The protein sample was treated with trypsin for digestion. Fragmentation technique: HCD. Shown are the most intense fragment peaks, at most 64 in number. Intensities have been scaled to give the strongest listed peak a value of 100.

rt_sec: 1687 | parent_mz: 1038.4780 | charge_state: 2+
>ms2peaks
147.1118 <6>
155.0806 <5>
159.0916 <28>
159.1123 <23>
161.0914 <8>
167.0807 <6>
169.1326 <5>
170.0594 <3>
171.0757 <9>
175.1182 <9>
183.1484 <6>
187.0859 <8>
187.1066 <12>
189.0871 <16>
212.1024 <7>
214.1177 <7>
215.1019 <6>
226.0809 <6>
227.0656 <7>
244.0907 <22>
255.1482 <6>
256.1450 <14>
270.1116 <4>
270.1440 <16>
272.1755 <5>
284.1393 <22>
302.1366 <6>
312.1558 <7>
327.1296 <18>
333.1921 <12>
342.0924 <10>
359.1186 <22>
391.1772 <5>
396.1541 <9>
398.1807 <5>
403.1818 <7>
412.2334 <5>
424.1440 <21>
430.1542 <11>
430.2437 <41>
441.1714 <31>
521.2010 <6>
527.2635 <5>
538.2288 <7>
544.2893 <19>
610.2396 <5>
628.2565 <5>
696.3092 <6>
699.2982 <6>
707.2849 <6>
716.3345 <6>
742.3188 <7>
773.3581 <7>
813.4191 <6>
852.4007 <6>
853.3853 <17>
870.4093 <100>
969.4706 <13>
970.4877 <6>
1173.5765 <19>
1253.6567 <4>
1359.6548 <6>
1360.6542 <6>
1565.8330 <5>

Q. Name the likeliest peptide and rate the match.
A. TSVDQDAWGFVPGGDNPWK, firm

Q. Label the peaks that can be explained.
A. [(870.4093, "y8"), (430.2437, "y3"), (441.1714, "int. PGGDN"), (159.0916, "imm. W"), (159.1123, "int. SV-CO"), (359.1186, "int. DQD"), (284.1393, "int. PW"), (244.0907, "int. DQ"), (1173.5765, "y11"), (544.2893, "y4"), (327.1296, "int. DNP"), (853.3853, "y8-NH3"), (189.0871, "b2"), (270.1440, "b3-H2O"), (256.1450, "int. PW-CO"), (969.4706, "y9"), (187.1066, "int. SV"), (333.1921, "y2"), (430.1542, "int. DQDA"), (171.0757, "b2-H2O"), (161.0914, "a2"), (773.3581, "y7"), (212.1024, "int. NP"), (403.1818, "b4"), (538.2288, "int. PGGDNP"), (716.3345, "y6"), (852.4007, "y8-H2O"), (302.1366, "int. SVD"), (215.1019, "int. VD"), (1360.6542, "y12 iso1"), (147.1118, "y1"), (1359.6548, "y12"), (699.2982, "b7-H2O"), (527.2635, "y4-NH3"), (155.0806, "int. PG"), (628.2565, "b6-H2O"), (398.1807, "int. NPW"), (391.1772, "int. WGF"), (412.2334, "y3-H2O")]